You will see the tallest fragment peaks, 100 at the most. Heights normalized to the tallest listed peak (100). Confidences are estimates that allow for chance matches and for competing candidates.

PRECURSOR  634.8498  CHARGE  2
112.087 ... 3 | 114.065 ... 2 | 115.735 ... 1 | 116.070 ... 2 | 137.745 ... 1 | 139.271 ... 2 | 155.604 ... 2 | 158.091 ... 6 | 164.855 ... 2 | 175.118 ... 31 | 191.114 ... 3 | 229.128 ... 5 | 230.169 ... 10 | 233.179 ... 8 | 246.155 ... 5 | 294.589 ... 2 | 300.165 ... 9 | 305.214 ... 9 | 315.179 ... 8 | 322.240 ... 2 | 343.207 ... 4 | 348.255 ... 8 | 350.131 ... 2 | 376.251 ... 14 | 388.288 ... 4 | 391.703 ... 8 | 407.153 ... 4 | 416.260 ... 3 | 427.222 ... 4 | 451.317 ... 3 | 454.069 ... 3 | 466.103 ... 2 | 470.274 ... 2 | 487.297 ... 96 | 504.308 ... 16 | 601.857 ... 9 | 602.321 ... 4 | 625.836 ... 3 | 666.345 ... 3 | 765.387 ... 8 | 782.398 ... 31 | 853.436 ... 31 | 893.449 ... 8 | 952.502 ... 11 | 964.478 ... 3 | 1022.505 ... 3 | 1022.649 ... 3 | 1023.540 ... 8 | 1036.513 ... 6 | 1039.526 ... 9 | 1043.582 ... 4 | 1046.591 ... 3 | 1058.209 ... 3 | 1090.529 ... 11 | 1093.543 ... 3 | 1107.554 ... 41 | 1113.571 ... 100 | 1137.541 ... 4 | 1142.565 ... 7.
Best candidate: (tmtpro)-AQYDAVAAR (99%)
Calculated monoisotopic mass: 1267.6845 Da | Cleavages seen: 8 of 8 | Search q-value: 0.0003 | Measured neutral mass: 1267.685 Da | Residues the ladder does not order: none
Peak assignments:
112.087	R-NH3 immonium
158.091	y(1)-NH3
175.118	y(1)
229.128	y(2)-NH3
246.155	y(2)
300.165	y(3)-NH3
305.214	whole tag
348.255	a(1)
350.131	int. YDA
376.251	b(1)
407.153	int. QYD
416.260	y(4)
470.274	y(5)-NH3
487.297	y(5)
504.308	b(2)
602.321	y(6)
765.387	y(7)
782.398	b(4)
853.436	b(5)
893.449	y(8)
952.502	b(6)
1023.540	b(7)

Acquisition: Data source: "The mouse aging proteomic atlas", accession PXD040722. Derived from Mus musculus. Conditions of this sample: strain: C57BL/6J; genotype: wild type; mixed in run: ages 6, 15, 24 and 30 months. Enzymatic digestion was performed using trypsin. MS/MS acquired on Orbitrap Fusion Lumos.